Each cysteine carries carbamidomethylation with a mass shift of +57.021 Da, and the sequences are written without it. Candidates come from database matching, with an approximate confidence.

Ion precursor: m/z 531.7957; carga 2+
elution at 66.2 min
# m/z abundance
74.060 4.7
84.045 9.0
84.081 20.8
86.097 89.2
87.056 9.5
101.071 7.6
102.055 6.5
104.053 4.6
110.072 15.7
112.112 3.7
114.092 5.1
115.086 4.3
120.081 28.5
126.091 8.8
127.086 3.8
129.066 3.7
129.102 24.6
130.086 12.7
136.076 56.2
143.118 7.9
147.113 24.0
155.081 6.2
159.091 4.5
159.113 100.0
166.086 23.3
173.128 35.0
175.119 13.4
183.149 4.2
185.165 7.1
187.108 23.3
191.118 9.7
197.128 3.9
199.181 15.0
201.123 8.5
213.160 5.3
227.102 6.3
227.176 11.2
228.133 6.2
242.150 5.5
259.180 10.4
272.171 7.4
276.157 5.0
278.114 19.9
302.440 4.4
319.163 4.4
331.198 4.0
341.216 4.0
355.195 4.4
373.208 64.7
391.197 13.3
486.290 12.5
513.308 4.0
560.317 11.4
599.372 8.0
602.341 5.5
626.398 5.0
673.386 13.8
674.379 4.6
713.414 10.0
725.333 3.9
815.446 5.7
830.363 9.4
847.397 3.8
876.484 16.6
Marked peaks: y1 +K (147.11) | y2 +E (276.16) | b2 +LI (227.18) | b5 +TMT (560.32) | b6 +I (673.39) | y1-H2O (129.10) | y1-NH3 (130.09) | a2 (199.18) | Imm-T (74.06) | Imm-E-H2O (84.05) | Imm-K-NH3 (84.08) | Imm-L/I (86.10) | Imm-N (87.06) | Imm-E (102.06) | Imm-M (104.05)
Proposed peptides:
1. LITMTINEK [98%]
Mods: none | Precursor error: -2.1 ppm | Explained intensity: 29% | Bonds covered: 5 of 8 | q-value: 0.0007 | Observed mass: 1061.577 Da

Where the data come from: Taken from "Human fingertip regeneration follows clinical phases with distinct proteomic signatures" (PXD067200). The biological material was derived from Homo sapiens. Experimental condition: material: wound fluid; clinical group: fingertip amputation wound; treatment: silicone finger cap. Protein cleavage by trypsin. Instrument used: Q Exactive HF.